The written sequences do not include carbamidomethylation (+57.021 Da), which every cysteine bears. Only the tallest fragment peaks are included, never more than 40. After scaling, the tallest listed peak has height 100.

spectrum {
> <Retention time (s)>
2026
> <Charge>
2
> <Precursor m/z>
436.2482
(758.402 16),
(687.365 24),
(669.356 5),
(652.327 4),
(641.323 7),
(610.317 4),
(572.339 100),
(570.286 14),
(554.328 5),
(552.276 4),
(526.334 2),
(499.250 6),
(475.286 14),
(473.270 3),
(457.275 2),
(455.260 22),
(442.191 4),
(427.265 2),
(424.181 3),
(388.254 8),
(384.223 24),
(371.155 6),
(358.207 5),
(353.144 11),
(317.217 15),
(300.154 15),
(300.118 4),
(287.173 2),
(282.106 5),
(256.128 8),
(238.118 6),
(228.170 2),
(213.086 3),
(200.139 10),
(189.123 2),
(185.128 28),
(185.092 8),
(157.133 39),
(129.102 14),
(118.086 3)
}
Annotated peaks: 118.086 is y1 | 189.123 is y2 | 317.217 is y3 | 388.254 is y4 | 475.286 is y5 | 572.339 is y6 | 687.365 is y7 | 758.402 is y8 | 185.128 is b2 | 300.154 is b3 | 457.275 is y5-H2O | 554.328 is y6-H2O | 669.356 is y7-H2O | 157.133 is a2 | 185.092 is int. PS | 200.139 is int. AK | 213.086 is int. DP | 238.118 is int. PSA-H2O | 256.128 is int. PSA | 282.106 is int. DPS-H2O | 287.173 is int. SAK | 300.118 is int. DPS | 358.207 is int. SAKA | 371.155 is int. ADPS | 384.223 is int. PSAK | 455.260 is int. PSAKA
Putative peptide: LADPSAKAV
Confidence: confident
Mods: none; Formula: C38H66N10O13; Intensity explained: 82%

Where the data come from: The study looks for mycobacterial peptides presented by HLA molecules on THP-1 macrophages infected with BCG, to find new tuberculosis vaccine antigens. HLA class I (W6/32) peptides were eluted from infected cells under several conditions (live or heat-killed BCG, with or without IFN-gamma plus anti-IL10, harvested at 1 or 7 days). Each sample was split into two HPLC fraction pools. Conditions of this sample: organism: Homo sapiens infected with Mycobacterium bovis BCG; strain: THP-1; material: macrophage-like cells (PMA-differentiated); treatment: infection with BCG-GFP; extract: HLA class I-bound peptides (W6/32 immunoprecipitation); fraction: pooled odd HPLC fractions. The peptides went into the measurement without being digested by a protease. Tandem mass spectra were obtained on Orbitrap Fusion Lumos.